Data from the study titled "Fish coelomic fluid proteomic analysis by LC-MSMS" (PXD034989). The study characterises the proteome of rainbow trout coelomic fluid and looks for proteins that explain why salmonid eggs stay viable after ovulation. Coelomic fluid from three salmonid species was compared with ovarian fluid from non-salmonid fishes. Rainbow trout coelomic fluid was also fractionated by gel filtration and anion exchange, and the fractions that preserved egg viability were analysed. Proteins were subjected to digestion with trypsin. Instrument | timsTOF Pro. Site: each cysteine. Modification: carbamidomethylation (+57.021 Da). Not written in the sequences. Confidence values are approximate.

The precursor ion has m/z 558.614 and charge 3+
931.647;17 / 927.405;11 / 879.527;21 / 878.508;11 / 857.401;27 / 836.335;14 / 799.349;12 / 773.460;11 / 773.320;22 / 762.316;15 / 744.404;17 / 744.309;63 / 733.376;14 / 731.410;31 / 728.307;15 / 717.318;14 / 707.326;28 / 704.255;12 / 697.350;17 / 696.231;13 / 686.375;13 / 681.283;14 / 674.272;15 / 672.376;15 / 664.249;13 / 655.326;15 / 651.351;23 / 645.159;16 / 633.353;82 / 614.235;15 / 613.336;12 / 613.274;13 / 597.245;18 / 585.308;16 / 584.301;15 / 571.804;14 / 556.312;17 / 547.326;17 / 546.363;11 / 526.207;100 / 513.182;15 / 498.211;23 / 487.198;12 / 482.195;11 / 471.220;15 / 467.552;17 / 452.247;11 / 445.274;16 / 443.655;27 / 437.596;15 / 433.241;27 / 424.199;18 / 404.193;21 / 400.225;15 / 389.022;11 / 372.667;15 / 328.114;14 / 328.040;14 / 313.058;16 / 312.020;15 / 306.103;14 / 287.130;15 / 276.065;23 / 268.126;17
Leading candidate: CDLHFAISPSTANLK [good]
Modifications: only the fixed ones
Share of listed intensity explained: 32%
Bonds covered: 6 of 14
Protein: Apolipoprotein Bb, tandem duplicate 1 (APOB, A0A674EHA9)
Precursor neutral mass: 1672.820 Da
Order taken from the database: C1-D2, L3-H4, F5-A6, S8-P9, S10-T11, A12-K15
Annotation:
931.647;17 ? / 927.405;11 ? / 879.527;21 ? / 878.508;11 ? / 857.401;27 b7 / 836.335;14 ? / 799.349;12 ? / 773.460;11 ? / 773.320;22 ? / 762.316;15 ? / 744.404;17 ? / 744.309;63 b6 / 733.376;14 ? / 731.410;31 ? / 728.307;15 ? / 717.318;14 ? / 707.326;28 ? / 704.255;12 ? / 697.350;17 ? / 696.231;13 ? / 686.375;13 ? / 681.283;14 ? / 674.272;15 ? / 672.376;15 ? / 664.249;13 ? / 655.326;15 ? / 651.351;23 ? / 645.159;16 ? / 633.353;82 y6 / 614.235;15 ? / 613.336;12 ? / 613.274;13 ? / 597.245;18 ? / 585.308;16 ? / 584.301;15 int(PSTANL) / 571.804;14 ? / 556.312;17 ? / 547.326;17 ? / 546.363;11 ? / 526.207;100 b4 / 513.182;15 ? / 498.211;23 a4 / 487.198;12 ? / 482.195;11 ? / 471.220;15 int(PSTAN) / 467.552;17 ? / 452.247;11 ? / 445.274;16 y4 / 443.655;27 ? / 437.596;15 ? / 433.241;27 ? / 424.199;18 ? / 404.193;21 ? / 400.225;15 y8-H2O++ / 389.022;11 ? / 372.667;15 b6++ / 328.114;14 ? / 328.040;14 ? / 313.058;16 ? / 312.020;15 ? / 306.103;14 ? / 287.130;15 ? / 276.065;23 b2 / 268.126;17 ?